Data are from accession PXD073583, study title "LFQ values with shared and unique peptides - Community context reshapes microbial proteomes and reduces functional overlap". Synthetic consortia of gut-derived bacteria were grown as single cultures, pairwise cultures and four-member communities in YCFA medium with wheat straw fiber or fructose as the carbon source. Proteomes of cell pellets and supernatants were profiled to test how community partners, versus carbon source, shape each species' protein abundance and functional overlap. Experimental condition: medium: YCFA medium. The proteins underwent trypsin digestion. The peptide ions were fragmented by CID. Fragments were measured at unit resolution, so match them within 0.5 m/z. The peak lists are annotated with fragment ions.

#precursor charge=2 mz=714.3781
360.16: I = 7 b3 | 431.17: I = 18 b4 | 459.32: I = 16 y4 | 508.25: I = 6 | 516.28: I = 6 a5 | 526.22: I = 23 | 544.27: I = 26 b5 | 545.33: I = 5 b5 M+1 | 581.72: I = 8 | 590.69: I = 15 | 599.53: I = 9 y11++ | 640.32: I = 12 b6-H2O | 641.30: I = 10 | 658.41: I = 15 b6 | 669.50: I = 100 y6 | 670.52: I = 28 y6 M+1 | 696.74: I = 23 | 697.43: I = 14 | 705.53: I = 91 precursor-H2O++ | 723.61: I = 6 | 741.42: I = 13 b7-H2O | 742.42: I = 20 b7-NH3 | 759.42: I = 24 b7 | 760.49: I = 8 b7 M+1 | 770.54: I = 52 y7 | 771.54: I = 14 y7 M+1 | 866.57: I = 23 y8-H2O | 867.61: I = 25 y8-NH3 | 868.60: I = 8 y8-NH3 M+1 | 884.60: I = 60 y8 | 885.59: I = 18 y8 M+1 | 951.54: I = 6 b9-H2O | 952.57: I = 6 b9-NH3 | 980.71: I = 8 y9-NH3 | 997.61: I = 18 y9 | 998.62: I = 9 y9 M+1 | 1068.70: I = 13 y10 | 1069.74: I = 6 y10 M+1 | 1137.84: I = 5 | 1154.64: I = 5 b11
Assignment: TEEALNTPLGQVR
Match confidence: 0.99
Chemical formula: C60H102N18O22 | Theoretical neutral mass: 1426.7416 Da | Share of listed intensity explained: 86% | Bonds covered: 8 of 12 | Precursor neutral mass: 1426.742 Da